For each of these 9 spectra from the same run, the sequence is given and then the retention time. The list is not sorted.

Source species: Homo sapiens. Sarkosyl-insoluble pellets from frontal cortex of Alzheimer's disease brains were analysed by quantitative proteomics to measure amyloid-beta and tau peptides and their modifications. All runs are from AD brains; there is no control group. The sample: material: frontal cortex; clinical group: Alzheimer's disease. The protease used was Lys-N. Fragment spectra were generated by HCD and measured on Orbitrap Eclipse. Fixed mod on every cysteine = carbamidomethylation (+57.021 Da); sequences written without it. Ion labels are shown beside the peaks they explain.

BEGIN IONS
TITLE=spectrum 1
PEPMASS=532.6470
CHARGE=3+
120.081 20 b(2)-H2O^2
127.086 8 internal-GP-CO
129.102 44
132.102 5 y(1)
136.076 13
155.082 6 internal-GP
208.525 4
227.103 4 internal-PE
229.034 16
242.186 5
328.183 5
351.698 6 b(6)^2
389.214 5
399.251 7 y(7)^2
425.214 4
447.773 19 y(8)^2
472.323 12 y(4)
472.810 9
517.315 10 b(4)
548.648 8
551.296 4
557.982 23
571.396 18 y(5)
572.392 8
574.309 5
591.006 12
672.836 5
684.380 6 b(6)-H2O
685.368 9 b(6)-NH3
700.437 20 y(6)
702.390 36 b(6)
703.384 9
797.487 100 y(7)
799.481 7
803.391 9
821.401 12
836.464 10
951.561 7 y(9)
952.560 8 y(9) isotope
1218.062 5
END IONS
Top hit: KQFIQGPPEVIRAL (confidence 99%)
Recorded at 74.2 min

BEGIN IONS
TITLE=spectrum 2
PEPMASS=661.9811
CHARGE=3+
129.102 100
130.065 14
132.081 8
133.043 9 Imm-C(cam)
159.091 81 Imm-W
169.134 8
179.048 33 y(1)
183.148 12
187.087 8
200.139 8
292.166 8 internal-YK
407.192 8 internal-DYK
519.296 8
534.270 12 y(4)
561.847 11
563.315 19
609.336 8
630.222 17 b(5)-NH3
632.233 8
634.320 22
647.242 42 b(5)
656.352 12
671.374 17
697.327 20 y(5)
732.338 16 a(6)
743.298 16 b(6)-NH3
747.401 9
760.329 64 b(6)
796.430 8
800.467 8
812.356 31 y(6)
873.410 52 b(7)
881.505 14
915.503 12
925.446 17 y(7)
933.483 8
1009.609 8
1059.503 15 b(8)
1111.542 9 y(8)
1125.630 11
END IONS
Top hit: KCDENILWLDYKNIC (confidence 99%)
Recorded at 84.2 min

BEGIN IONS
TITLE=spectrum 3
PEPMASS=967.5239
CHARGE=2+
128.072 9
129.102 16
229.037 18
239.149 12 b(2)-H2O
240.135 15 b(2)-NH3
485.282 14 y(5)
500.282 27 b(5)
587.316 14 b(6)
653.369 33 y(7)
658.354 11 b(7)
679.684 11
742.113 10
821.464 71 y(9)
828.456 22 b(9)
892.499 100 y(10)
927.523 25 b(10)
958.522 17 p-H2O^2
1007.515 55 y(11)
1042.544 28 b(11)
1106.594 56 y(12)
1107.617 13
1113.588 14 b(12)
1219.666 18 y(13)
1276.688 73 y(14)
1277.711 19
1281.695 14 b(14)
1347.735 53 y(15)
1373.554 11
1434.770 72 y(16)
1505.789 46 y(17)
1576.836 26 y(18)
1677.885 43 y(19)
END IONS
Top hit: KQTAASAGLVDAPAPAPAAAR (confidence 99%)
Recorded at 45.4 min

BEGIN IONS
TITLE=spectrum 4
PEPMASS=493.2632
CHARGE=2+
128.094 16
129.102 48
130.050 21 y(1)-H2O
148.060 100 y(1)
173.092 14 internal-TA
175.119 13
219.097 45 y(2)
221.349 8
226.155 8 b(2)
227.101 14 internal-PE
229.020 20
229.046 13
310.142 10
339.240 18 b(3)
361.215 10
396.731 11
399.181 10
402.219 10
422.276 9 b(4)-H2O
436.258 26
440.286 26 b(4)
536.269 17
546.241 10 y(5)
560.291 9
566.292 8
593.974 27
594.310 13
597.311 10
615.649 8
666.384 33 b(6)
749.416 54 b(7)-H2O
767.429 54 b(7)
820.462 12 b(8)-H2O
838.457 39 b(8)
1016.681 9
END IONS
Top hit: KPITPETAE (confidence 99%)
Recorded at 25.7 min

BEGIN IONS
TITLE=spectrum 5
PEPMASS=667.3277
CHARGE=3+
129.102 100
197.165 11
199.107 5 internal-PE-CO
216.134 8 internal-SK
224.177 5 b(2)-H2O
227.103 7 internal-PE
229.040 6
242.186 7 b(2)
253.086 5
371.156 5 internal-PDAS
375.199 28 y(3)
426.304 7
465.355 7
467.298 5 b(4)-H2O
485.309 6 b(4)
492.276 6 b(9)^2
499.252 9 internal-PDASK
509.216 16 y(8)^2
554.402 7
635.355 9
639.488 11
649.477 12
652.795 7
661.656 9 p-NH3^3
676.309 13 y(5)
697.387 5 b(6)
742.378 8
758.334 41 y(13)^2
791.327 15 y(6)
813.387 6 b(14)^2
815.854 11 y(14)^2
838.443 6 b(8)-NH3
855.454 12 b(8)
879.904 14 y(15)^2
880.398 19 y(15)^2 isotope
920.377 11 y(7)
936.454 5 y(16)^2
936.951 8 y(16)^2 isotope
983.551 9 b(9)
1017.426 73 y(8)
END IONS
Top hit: KIKDPDASKPEDWDERA (confidence 99%)
Recorded at 31.8 min

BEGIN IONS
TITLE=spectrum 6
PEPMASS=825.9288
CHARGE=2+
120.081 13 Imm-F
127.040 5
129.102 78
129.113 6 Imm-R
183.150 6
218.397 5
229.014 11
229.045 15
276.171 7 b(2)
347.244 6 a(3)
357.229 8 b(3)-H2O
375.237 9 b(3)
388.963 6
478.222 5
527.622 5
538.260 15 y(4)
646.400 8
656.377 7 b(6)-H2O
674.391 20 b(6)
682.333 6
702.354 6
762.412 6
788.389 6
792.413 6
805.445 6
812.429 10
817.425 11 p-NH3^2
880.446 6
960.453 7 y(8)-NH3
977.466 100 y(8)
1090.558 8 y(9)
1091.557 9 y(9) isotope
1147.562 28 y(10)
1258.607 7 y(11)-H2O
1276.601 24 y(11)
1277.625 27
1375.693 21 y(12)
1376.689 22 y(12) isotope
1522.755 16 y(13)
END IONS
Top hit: KFVEGLPINDFSRE (confidence 99%)
Recorded at 72.7 min

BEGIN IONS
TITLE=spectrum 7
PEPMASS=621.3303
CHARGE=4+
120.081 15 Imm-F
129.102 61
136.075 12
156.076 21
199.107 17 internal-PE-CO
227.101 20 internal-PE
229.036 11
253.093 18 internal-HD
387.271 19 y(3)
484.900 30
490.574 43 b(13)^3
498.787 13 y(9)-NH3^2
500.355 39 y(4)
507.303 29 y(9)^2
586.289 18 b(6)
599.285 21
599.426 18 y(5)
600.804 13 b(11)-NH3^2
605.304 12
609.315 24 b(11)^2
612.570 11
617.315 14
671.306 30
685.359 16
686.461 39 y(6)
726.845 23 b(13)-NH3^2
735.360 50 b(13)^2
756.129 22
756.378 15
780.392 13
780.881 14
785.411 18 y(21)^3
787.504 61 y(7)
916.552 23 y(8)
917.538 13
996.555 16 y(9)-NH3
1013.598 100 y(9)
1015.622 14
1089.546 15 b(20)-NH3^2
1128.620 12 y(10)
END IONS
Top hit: KGSPESRLSFQHDPETSVLVLR (confidence 99%)
Recorded at 60.4 min

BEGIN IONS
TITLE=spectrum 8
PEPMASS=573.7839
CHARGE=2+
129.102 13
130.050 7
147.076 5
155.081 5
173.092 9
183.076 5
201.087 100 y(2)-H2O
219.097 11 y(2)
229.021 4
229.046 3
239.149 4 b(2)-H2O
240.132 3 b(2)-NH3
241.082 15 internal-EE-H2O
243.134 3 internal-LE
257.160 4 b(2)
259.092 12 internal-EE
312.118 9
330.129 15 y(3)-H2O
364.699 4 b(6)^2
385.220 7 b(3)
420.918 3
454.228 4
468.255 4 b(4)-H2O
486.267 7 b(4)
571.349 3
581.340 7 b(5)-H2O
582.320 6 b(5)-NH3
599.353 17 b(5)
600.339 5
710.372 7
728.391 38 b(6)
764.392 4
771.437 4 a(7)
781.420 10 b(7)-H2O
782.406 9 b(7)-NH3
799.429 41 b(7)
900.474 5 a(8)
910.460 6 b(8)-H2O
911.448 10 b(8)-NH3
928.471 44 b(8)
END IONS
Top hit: KQQTLEAEEA (confidence 99%)
Recorded at 24.7 min

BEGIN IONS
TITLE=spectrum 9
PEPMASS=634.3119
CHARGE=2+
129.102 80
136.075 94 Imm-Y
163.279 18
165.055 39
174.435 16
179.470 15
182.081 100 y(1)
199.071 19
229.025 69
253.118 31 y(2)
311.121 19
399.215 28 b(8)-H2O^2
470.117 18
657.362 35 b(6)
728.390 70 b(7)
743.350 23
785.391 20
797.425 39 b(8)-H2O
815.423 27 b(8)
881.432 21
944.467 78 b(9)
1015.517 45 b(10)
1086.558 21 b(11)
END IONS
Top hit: KNSVVEASEAAY (confidence 99%)
Recorded at 40.2 min